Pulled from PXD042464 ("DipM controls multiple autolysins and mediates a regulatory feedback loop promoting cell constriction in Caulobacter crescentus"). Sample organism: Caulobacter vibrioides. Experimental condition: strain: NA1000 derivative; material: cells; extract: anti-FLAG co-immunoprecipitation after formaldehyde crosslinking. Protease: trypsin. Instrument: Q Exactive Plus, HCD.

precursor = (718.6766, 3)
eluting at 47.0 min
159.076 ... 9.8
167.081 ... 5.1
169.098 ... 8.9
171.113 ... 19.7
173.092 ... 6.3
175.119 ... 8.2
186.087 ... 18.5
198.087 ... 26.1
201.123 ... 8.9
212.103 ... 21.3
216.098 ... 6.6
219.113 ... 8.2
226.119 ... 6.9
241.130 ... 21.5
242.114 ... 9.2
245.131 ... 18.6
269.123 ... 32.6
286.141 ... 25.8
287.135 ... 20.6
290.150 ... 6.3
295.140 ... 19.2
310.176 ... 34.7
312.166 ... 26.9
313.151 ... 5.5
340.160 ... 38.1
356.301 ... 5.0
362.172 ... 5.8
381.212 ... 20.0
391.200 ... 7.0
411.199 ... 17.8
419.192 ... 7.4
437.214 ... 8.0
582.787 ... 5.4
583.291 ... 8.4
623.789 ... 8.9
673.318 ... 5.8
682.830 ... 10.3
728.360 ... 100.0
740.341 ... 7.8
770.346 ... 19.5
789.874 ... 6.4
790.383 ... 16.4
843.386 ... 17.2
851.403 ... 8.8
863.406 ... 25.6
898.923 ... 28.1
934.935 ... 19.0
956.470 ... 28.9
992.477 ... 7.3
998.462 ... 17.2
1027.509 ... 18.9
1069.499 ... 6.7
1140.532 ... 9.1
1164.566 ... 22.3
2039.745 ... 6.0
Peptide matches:
1. AGGTAAFVDAEHALDPSYAYK, 99%
Modifications: none
Chemical formula: C97H140N24O32
From protein: Protein RecA (recA, B8H3I7)
Location: 97-117
Taxon: Caulobacter vibrioides
Measured neutral mass: 2153.008 Da
Residues the ladder does not order: A1-G3, A10-E11, P16-Y18, Y20-K21
Annotated peaks:
310.176	y2
381.212	y3
728.360	y6
843.386	y7
956.470	y8
1027.509	y9
1164.566	y10
582.787	y10++
682.830	y12++
740.341	y13++
789.874	y14++
863.406	y15++
898.923	y16++
186.087	b3
287.135	b4
269.123	b4-H2O
340.160	b5-H2O
411.199	b6-H2O
159.076	internal GT
173.092	internal TA
198.087	internal GGT-H2O
216.098	internal GGT
219.113	internal AF
286.141	internal VDA
290.150	internal AAF
362.172	internal FVD
391.200	internal TAAF
419.192	internal PSYA
437.214	internal HALD